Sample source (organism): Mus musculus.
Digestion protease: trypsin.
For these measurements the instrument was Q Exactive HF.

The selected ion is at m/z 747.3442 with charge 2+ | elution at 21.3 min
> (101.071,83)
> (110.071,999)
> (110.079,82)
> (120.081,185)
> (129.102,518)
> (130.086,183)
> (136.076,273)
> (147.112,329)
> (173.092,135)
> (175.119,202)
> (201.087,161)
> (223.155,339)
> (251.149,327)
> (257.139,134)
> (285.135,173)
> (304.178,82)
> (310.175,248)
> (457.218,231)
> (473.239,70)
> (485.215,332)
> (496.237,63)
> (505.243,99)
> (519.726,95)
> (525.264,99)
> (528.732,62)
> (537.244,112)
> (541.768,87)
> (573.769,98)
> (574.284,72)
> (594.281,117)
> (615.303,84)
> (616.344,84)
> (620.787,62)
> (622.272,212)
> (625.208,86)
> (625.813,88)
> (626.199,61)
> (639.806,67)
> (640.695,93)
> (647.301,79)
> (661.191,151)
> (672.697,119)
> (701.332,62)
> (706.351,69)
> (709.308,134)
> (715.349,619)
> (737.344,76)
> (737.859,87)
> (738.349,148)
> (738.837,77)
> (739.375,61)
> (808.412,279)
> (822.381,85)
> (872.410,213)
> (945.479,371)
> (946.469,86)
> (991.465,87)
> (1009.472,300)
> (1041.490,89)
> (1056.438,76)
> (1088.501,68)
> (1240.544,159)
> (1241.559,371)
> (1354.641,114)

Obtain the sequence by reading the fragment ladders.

The neutral mass calculated from the precursor m/z 747.3442 and charge 2+ is 1492.674 Da.

Start at 19.018 (water plus a proton) and follow the y series from the C-terminus:
y1 147.112: +128.094 = K
y2 310.175: +163.063 = Y
y4 525.264: +215.089 = possibly N + T, or Q + S (order not shown)
y? 872.410: +347.146 = a stretch that the mass alone does not identify
y? 1009.472: +137.062 = H
What remains between the final y ion and the whole peptide (MH+)? 484.21 = a stretch that the mass alone does not identify

For the b series, read from the N-terminus and start from a proton (1.007):
b2 201.087: +200.080 = possibly A + E, or C + P (order not shown)
b4 485.215: +284.128 = possibly F + H (order not shown)
b5 622.272: +137.057 = H
b6 709.308: +87.036 = S
b7 822.381: +113.073 = L/I
b9 1056.438: +234.057 = possibly C + M, or M(+15.99) + S (order not shown)
Mass difference, last b ion to MH+ minus H2O: 419.23 = a stretch that the mass alone does not identify

The complement of y 525.264 lies 147.04 from b 822.381: M(+15.99)
The complement of y 525.264 lies 87.01 from b 1056.438: S
The complement of y 310.175 lies 128.08 from b 1056.438: Q

So far the sequence reads (200.080 Da)(284.128 Da)HSLM[+15.9949]SQYK, with masses in place of the unread parts. L stands for leucine or isoleucine, which have the same mass.

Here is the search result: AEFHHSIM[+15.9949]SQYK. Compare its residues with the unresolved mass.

AE accounts for the 200.080 gap (calc. 200.080).
FH accounts for the 284.128 gap (calc. 284.127).
Peptide mass: 1492.677 Da (calculated).

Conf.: almost certain, 99%
Marked peaks:
| m/z | ion |
|---|---|
| 147.112 | y1 |
| 310.175 | y2 |
| 525.264 | y4 |
| 872.410 | y7 |
| 1009.472 | y8 |
| 505.243 | y8(2+) |
| 573.769 | y9(2+) |
| 647.301 | y10(2+) |
| 201.087 | b2 |
| 485.215 | b4 |
| 622.272 | b5 |
| 709.308 | b6 |
| 822.381 | b7 |
| 1056.438 | b9 |
| 528.732 | b9(2+) |
| 129.102 | y1-H2O |
| 130.086 | y1-NH3 |
| 808.412 | y7-CH4SO |
| 945.479 | y8-CH4SO |
| 991.465 | y8-H2O |
| 473.239 | y8-CH4SO(2+) |
| 496.237 | y8-H2O(2+) |
| 541.768 | y9-CH4SO(2+) |
| 615.303 | y10-CH4SO(2+) |
| 519.726 | b9-H2O(2+) |
| 173.092 | a2 |
| 457.218 | a4 |
| 715.349 | precursor-CH4SO(2+) |
| 738.349 | precursor-H2O(2+) |
| 738.837 | precursor-NH3(2+) |
| 257.139 | internal-FH-CO |
| 285.135 | internal-FH |
| 101.071 | imm. Q |
| 110.071 | imm. H |
| 120.081 | imm. F |
| 136.076 | imm. Y |